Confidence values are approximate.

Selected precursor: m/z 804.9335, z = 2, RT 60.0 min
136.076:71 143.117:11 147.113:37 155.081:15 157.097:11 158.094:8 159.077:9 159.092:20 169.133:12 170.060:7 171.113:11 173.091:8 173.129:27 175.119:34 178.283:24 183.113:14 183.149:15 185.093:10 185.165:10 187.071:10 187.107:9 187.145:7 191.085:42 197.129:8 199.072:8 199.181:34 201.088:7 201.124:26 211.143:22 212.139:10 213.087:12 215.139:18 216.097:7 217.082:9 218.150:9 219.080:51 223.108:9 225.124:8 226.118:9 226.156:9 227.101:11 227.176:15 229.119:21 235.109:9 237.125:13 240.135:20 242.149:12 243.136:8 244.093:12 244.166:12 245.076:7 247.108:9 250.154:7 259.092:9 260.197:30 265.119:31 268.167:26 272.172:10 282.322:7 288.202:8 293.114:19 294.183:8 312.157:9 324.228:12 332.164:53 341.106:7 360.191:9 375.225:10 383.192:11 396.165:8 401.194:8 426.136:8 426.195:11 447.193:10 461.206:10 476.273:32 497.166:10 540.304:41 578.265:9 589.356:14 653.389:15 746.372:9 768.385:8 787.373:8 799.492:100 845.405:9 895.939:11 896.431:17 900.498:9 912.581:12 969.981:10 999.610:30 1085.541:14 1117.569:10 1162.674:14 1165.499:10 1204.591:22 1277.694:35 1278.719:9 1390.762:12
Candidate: M[Oxidation]AIDYSIPLITDIK - 99%
Chemical formula: C73H121N15O23S | Precursor mass error: +2.7 ppm | Share of listed intensity explained: 41% | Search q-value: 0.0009 | Measured neutral mass: 1607.852 Da | Order not shown by the fragments: M1-A2, P8-L9
Identified fragments: 147.113 (y1+) | 260.197 (y2+) | 375.225 (y3+) | 476.273 (y4+) | 589.356 (y5+) | 799.492 (y7+) | 912.581 (y8+) | 999.610 (y9+) | 1162.674 (y10+) | 1277.694 (y11+) | 219.080 (b2+) | 332.164 (b3+) | 447.193 (b4+) | 155.081 (b2-CH4SO+) | 268.167 (b3-CH4SO+) | 383.192 (b4-CH4SO+) | 746.372 (b7-CH4SO+) | 191.085 (a2+) | 324.228 (int IPL) | 540.304 (int PLITD) | 653.389 (int PLITDI) | 136.076 (imm. Y)

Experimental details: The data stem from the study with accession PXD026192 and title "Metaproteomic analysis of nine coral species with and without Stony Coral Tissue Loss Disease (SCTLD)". Experimental condition: organism: Pseudodiploria clivosa; material: coral nubbin (tissue with skeleton). The protein sample was treated with trypsin for digestion. Run on Orbitrap Fusion Lumos.